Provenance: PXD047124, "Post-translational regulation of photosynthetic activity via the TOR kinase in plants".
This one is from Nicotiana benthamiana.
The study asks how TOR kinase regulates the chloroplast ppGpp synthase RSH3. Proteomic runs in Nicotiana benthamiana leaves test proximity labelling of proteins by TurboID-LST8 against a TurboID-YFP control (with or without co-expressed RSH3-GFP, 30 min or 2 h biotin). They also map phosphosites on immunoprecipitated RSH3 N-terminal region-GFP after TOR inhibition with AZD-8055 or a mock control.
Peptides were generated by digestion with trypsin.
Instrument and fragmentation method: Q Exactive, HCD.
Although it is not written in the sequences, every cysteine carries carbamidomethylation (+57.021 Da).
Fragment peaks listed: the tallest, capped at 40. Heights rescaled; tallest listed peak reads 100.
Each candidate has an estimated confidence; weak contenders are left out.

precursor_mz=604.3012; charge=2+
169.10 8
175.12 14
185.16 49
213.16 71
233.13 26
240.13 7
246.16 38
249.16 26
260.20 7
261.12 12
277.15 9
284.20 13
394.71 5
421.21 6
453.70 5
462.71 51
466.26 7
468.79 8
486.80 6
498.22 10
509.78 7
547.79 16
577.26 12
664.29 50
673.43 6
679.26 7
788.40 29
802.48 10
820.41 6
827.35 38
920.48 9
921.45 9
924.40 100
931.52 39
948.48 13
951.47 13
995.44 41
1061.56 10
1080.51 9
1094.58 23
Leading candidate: VLAPYSSEDAR
Confidence in the match: very strong, 99%
Other possibilities: none
Modifications: none
Precursor mass error: -0.2 ppm
Cleavages seen: 7 of 10
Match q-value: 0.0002
Measured neutral mass: 1206.588 Da
Residues the ladder does not order: V1-L2, S7-D9
Peak identities: [(169.10, "int. AP"), (175.12, "y_1"), (185.16, "a_2"), (213.16, "b_2"), (233.13, "int. PY-CO"), (246.16, "y_2"), (261.12, "int. PY"), (284.20, "b_3"), (453.70, "y_8-H2O++"), (462.71, "y_8++"), (498.22, "y_9++"), (577.26, "y_5"), (664.29, "y_6"), (679.26, "int. PYSSED"), (827.35, "y_7"), (924.40, "y_8"), (995.44, "y_9")]